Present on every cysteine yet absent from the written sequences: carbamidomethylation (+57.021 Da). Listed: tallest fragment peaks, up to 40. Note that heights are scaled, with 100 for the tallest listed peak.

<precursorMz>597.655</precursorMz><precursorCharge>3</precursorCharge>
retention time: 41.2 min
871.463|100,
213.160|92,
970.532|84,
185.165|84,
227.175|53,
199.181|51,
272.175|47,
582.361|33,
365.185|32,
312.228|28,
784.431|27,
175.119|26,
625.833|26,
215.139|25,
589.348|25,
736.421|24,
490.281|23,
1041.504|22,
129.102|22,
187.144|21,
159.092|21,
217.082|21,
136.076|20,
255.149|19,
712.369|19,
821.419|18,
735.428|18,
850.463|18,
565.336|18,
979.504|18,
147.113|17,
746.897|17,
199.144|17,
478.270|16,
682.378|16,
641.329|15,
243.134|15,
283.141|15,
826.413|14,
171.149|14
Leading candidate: VLVVGNPANTNAYIAM[Oxidation]K
Match confidence: secure
Next best: n/a
Modifications: oxidation on M16
Theoretical neutral mass: 1789.9397 Da
Cleavages seen: 10 of 16
Protein match: Malate dehydrogenase (mdh, Q0K8F5)
Position in protein: 127-143
Peak annotations:
m/z 129.10: y(1)-H2O+
m/z 136.08: immonium Y
m/z 147.11: y(1)+
m/z 185.17: a(2)+
m/z 213.16: b(2)+
m/z 283.14: int NPA
m/z 312.23: b(3)+
m/z 365.19: y(3)+
m/z 478.27: y(4)+
m/z 565.34: b(6)-NH3+
m/z 582.36: b(6)+
m/z 641.33: y(5)+
m/z 712.37: y(6)+
m/z 826.41: y(7)+
m/z 1041.50: y(9)+

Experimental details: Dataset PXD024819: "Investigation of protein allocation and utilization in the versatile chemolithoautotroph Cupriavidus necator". Sampled organism(s): Cupriavidus necator H16. The protease used was trypsin. Instrument: Q Exactive HF, HCD.